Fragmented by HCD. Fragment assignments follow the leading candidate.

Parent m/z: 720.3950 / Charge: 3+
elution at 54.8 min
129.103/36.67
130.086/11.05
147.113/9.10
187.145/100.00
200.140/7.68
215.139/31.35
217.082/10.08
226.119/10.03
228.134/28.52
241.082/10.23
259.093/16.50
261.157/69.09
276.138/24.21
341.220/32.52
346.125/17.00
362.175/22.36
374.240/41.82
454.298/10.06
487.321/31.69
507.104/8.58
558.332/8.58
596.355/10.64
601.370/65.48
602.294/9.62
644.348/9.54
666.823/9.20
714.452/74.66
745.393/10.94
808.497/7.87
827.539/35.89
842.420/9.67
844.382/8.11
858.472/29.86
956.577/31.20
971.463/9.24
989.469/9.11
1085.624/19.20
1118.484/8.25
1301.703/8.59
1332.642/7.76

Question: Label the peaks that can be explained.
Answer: 187.145 (a2+), 714.452 (y6+), 261.157 (y2+), 601.370 (y5+), 374.240 (y3+), 129.103 (y1-H2O+), 827.539 (y7+), 341.220 (internal LLN), 487.321 (y4+), 215.139 (b2+), 956.577 (y8+), 858.472 (b8+), 228.134 (internal LN), 276.138 (internal M(+15.99)K), 362.175 (b3+), 1085.624 (y9+), 346.125 (internal SEE), 259.093 (internal EE), 130.086 (y1-NH3+), 745.393 (b7+), 241.082 (internal EE-H2O), 217.082 (internal SE), 602.294 (b11++), 666.823 (b12++), 147.113 (y1+), 1301.703 (y11+), 1332.642 (b12+), 200.140 (internal LN-CO)

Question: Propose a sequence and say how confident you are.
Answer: TIM(+15.99)KPASISEEELLNLINK - very high, 99%

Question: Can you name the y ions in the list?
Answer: y1, y2, y3, y4, y5, y6, y7, y8, y9 and y11.

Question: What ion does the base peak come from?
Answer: Peak m/z 187.145 -> a2+: the first 2 residues (TI), charge 1+, minus CO.

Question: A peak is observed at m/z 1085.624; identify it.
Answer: It is y9+ at m/z 1085.624: the last 9 residues (EELLNLINK), charge 1+.

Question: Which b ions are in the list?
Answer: b2, b3, b7, b8, b11 and b12.